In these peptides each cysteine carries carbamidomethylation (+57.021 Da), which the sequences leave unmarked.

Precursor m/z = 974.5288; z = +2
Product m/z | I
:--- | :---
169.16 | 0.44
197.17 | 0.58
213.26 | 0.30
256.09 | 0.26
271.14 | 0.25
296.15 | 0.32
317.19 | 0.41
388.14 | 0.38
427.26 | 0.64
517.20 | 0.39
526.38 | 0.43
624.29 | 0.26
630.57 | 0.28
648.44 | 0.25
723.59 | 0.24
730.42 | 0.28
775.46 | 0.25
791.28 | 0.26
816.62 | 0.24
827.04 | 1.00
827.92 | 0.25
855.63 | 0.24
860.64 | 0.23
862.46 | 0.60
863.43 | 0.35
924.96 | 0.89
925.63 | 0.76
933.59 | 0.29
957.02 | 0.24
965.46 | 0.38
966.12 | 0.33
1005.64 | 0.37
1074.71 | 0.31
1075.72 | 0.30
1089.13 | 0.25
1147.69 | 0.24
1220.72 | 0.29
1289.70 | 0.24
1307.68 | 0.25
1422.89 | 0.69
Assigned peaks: 317.19 = y3 +GLK | 388.14 = y4 +A | 517.20 = y5 +E | 630.57 = y6 +I | 1005.64 = y9 +FEV | 1220.72 = y11 +SK | 1307.68 = y12 +S | 1422.89 = y13 +D | 827.04 = y15²⁺ +MV | 924.96 = y17²⁺ +PV | 197.17 = b2 +VP | 296.15 = b3 +V | 427.26 = b4 +M | 526.38 = b5 +V | 816.62 = b15²⁺ | 1289.70 = y12-H2O | 624.29 = b6-NH3 | 169.16 = a2 | 965.46 = prec-H2O²⁺
Best candidate: VPVMVDSSKFEVIEAGLK
Certainty: confident, 99%
PTMs: none
Monoisotopic mass: 1947.0387 Da
Intensity explained: 57%
Observed mass: 1947.043 Da
Order taken from the database: S8-K9, F10-V12, G16-K18

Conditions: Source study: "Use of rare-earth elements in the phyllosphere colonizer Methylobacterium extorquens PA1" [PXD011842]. Organism: Methylorubrum extorquens PA1. Peptides were generated by digestion with trypsin. How were the spectra acquired? On Orbitrap Fusion, using HCD. Fragment tolerance: 0.5 m/z.